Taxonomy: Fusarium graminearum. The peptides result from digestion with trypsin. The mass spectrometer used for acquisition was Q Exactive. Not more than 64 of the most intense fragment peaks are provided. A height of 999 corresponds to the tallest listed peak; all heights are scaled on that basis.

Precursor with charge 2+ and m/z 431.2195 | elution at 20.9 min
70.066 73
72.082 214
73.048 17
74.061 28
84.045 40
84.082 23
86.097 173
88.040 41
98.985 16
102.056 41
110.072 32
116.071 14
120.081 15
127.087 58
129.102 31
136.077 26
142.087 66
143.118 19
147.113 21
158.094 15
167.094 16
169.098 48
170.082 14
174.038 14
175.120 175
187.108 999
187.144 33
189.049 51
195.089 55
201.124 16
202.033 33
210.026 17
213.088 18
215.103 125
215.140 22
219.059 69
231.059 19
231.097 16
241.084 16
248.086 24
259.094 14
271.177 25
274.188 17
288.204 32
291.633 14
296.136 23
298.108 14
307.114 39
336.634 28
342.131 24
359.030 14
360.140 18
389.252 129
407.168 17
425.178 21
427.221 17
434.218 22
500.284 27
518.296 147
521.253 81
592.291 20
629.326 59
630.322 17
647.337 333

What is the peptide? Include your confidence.
DVEETIR
Match confidence: 0.99

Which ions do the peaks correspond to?
175.120 = y1; 288.204 = y2; 389.252 = y3; 518.296 = y4; 647.337 = y5; 215.103 = b2; 158.094 = y1-NH3; 271.177 = y2-NH3; 500.284 = y4-H2O; 629.326 = y5-H2O; 88.040 = a1; 187.108 = a2; 187.144 = int TI-CO; 213.088 = int ET-H2O; 215.140 = int TI; 231.097 = int ET; 241.084 = int EE-H2O; 259.094 = int EE; 342.131 = int EET-H2O; 360.140 = int EET; 72.082 = V immonium; 74.061 = T immonium; 84.045 = E-H2O immonium; 86.097 = L/I immonium; 102.056 = E immonium

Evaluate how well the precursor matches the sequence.
Error in ppm: +0.6 (calculated m/z 431.2193).

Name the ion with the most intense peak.
It is a2 at m/z 187.108: the first 2 residues (DV), charge 1+, minus CO.